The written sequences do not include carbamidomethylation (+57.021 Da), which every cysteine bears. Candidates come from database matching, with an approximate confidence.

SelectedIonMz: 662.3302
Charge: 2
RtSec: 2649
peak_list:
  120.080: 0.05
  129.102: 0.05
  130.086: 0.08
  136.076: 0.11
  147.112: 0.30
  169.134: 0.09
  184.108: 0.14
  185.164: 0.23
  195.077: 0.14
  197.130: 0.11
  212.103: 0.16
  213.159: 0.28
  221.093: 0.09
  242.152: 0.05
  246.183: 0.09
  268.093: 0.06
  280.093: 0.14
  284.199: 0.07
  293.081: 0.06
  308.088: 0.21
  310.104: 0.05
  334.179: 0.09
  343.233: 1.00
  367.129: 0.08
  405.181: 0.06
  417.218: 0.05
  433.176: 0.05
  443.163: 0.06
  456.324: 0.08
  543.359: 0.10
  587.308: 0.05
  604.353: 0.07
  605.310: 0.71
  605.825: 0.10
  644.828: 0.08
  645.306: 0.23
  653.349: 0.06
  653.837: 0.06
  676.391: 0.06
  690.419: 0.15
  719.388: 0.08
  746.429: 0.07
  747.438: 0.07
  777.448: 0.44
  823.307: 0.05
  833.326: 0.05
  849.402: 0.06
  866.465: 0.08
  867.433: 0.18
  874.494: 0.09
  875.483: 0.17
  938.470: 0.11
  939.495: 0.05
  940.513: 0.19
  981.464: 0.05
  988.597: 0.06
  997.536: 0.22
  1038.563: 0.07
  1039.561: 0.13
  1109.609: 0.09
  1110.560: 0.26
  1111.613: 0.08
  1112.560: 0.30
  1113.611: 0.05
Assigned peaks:
120.080: imm(F)
129.102: y1-H2O
130.086: y1-NH3
136.076: imm(Y)
147.112: y1
169.134: internal-PV-CO
184.108: a2
195.077: b2-NH3
197.130: internal-PV
212.103: b2
221.093: internal-GY
246.183: y2
310.104: b3-NH3
343.233: y3
367.129: b4-NH3
456.324: y4
605.310: y11 2+
690.419: y6
777.448: y7
940.513: y8
997.536: y9
1112.560: y10
Peptide call: NPN(deam)GYSFSIPVK
Estimated probability: 0.99
Modified residues: deamidation on N3
Monoisotopic mass: 1322.6507 Da
Precursor mass error: -3.6 ppm
Intensity explained: 53%
Backbone bonds with an ion: 10 of 11
Organism: Homo sapiens

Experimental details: The sample was obtained from Homo sapiens. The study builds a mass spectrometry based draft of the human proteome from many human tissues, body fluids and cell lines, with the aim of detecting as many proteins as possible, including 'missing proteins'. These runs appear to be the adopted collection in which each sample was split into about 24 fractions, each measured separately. Enzymatic digestion was performed using trypsin. Precursor fragmentation: HCD.